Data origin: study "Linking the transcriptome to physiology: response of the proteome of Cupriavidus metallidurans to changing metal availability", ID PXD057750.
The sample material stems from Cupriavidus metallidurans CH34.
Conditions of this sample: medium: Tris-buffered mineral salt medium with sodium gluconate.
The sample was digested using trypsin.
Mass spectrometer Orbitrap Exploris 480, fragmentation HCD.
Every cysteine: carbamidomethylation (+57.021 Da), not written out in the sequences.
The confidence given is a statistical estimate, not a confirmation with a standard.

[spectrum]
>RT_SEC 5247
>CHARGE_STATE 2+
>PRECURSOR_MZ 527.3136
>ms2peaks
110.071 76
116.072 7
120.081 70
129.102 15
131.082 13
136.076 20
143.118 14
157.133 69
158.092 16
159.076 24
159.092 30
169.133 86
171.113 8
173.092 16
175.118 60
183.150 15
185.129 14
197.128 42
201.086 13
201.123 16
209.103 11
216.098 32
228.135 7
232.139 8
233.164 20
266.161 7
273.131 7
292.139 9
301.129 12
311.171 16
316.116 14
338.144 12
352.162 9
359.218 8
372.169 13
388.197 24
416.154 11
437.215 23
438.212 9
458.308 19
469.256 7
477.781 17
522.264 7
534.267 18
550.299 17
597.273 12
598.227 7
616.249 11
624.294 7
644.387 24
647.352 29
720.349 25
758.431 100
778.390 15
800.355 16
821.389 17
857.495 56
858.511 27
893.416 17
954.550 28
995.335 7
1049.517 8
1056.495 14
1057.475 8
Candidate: VPVNWAVLR (very strong, 99%)
Precursor mass error: -0.4 ppm; Explained intensity: 36%; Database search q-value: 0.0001; Taxon: Cupriavidus metallidurans; Neutral mass: 1052.613 Da; Stretches of unproven order: A6-L8
Peak annotations: 758.431 (y6), 169.133 (a2), 175.118 (y1), 857.495 (y7), 197.128 (b2), 159.092 (imm. W), 954.550 (y8), 644.387 (y5), 458.308 (y4), 477.781 (y8++), 158.092 (y1-NH3), 311.171 (PVN internal), 372.169 (NWA internal)